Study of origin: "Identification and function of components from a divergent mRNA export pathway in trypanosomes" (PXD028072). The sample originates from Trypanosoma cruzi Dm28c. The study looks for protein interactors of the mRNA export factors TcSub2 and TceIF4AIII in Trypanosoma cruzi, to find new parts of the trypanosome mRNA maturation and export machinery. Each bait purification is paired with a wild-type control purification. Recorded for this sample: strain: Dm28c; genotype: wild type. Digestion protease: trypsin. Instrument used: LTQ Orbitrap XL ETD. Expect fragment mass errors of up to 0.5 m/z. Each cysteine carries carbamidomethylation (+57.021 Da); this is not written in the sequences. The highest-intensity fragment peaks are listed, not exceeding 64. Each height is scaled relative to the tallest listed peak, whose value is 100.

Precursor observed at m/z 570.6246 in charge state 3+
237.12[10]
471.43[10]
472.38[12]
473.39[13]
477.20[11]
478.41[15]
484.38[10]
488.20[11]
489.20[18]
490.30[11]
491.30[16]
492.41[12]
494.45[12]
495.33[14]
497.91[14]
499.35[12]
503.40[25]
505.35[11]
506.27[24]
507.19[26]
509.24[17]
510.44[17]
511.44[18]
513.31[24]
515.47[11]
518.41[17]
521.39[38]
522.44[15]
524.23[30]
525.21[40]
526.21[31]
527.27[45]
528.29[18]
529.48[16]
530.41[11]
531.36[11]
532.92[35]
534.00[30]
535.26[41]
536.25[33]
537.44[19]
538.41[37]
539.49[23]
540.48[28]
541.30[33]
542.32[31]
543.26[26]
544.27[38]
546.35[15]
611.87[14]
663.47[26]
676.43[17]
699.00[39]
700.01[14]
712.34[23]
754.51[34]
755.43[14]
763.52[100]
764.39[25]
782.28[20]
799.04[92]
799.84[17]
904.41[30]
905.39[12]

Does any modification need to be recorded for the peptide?
No.

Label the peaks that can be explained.
| m/z | ion |
|---|---|
| 712.34 | y6 |
| 478.41 | y8++ +DK |
| 663.47 | y11++ +LKE |
| 699.00 | y12++ +A |
| 763.52 | y13++ +E |
| 799.04 | y14++ +A |

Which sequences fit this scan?
IAEALKEDKYTEGDK (prob. 99%)

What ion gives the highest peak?
That's y13++ at m/z 763.52, in other words the last 13 residues (EALKEDKYTEGDK), charge 2+.

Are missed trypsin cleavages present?
2 skipped, after K6 and K9.